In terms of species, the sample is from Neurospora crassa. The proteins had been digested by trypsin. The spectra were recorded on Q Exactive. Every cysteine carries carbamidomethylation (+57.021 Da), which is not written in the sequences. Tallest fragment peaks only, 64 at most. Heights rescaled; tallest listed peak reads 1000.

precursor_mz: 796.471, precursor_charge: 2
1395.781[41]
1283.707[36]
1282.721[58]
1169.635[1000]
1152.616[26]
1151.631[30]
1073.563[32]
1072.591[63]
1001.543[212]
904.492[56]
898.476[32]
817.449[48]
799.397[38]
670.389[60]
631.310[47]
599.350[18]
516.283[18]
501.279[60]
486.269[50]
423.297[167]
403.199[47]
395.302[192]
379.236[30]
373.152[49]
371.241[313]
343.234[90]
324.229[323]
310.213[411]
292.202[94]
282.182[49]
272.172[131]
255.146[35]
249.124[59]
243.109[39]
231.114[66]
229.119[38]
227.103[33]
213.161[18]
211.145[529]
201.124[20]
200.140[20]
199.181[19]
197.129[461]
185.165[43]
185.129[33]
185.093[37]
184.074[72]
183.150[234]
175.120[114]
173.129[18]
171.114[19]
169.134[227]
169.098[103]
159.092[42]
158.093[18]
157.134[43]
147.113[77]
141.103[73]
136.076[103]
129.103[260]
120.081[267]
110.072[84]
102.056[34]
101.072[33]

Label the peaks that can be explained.
1169.635 y11, 211.145 internal PL, 197.129 b2, 310.213 b3, 324.229 internal PLL, 371.241 y3, 120.081 immonium F, 183.150 internal PL-28, 169.134 a2, 1001.543 y9, 395.302 a4, 423.297 b4, 272.172 y2, 175.120 y1, 169.098 internal PA, 292.202 b3-18, 141.103 internal PA-28, 1072.591 y10, 501.279 y9^2, 670.389 y6, 1282.721 y12, 904.492 y8, 486.269 y4, 282.182 internal LPA, 631.310 internal PSFAID, 403.199 internal APSF, 157.134 internal AI-28, 229.119 internal ID, 185.093 internal PS, 255.146 y2-17, 185.129 internal AI, 379.236 internal LPAP, 1151.631 y11-18, 1152.616 y11-17, 201.124 internal ID-28, 599.350 y5, 516.283 internal PSFAI, 158.093 y1-17

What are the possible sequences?
VPLLPAPSFAIDVPR - 90%

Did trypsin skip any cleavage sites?
Missed sites: 0.

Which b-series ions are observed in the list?
b2, b3 and b4.

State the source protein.
histidinol-phosphate transaminase (NCU06360, Q7S9U6), residues 150 to 164.

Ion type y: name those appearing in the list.
y1, y2, y3, y4, y5, y6, y8, y9, y10, y11 and y12.